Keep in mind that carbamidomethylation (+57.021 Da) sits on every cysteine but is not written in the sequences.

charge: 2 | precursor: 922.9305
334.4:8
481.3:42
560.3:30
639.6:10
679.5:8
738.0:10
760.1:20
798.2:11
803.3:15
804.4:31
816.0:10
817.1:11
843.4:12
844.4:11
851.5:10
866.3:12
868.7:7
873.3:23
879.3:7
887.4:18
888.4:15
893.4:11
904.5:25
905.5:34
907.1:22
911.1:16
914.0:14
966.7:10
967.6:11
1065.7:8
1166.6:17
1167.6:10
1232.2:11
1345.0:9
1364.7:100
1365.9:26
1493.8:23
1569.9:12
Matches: {"ITHEPTGMVVTCQDEK": 0.99}
Formula: C76H125N21O28S2
Mass error: +1.1 ppm
Matched intensity: 48%
Cleavages seen: 7 of 15
Source protein: Peptide chain release factor 1 (prfA, A0AAC9QTY3)
Species: Eubacterium limosum
Measured neutral mass: 1843.846 Da
Residues the ladder does not order: I1-T2, P5-T6, G7-V9, T11-D14, E15-K16
Fragment assignments:
- b3-H2O, 334.4
- b4, 481.3
- b5-H2O, 560.3
- b6 or y5, 679.5
- y14^2+, 816.0
- y7, 879.3
- prec-H2O^2+, 914.0
- b9, 966.7
- b10, 1065.7
- y10, 1166.6
- y10 13C, 1167.6
- y12, 1364.7
- y12 13C, 1365.9
- y13, 1493.8
- b14, 1569.9

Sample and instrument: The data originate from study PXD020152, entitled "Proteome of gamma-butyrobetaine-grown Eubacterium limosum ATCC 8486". Material from Eubacterium limosum was analysed. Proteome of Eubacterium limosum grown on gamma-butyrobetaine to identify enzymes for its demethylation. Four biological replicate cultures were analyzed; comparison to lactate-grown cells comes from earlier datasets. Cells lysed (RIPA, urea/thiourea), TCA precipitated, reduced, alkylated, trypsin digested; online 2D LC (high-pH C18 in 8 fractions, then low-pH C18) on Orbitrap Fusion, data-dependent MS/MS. Experimental condition: strain: ATCC 8486; genome: CP019962.1; material: cells; treatment: gamma-butyrobetaine as growth substrate; dose: 50 mM; medium: defined anaerobic low salt medium. Proteolysis was carried out with trypsin. Acquisition was done on Orbitrap Fusion. Fragment masses are of low resolution, good to about 0.5 m/z.